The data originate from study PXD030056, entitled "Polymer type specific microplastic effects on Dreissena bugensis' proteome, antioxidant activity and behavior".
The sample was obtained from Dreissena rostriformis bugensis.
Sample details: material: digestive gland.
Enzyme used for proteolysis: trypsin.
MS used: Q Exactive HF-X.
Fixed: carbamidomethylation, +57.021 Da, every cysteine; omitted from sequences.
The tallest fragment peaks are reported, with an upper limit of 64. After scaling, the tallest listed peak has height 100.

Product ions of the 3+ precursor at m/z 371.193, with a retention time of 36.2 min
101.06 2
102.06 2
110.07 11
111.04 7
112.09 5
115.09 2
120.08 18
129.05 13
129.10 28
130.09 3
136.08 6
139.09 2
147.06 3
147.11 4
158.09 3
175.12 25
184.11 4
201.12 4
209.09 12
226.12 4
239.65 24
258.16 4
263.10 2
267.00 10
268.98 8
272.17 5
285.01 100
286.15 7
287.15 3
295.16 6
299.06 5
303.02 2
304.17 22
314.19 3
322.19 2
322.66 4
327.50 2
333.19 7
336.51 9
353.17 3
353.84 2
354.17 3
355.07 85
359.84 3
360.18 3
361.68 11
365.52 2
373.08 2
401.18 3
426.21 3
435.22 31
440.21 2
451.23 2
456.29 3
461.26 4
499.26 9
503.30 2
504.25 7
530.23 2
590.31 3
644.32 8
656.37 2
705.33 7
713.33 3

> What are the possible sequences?
NKFDEFRR, 0.99

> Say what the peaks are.
- imm(E), 102.06
- imm(R-NH3), 112.09
- imm(F), 120.08
- y_1-NH3, 158.09
- y_1, 175.12
- b_2-NH3, 226.12
- y_3++, 239.65
- y_4-H2O++, 295.16
- y_4++, 304.17
- y_2-NH3, 314.19
- y_5-NH3++, 353.17
- y_5++, 361.68
- p-NH3+++, 365.52
- y_6-H2O++, 426.21
- y_6++, 435.22
- y_3-NH3, 461.26
- y_7++, 499.26
- y_4-NH3, 590.31
- y_5-NH3, 705.33

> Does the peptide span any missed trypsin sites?
The chain stayed uncut after K2 and R7, which makes 2.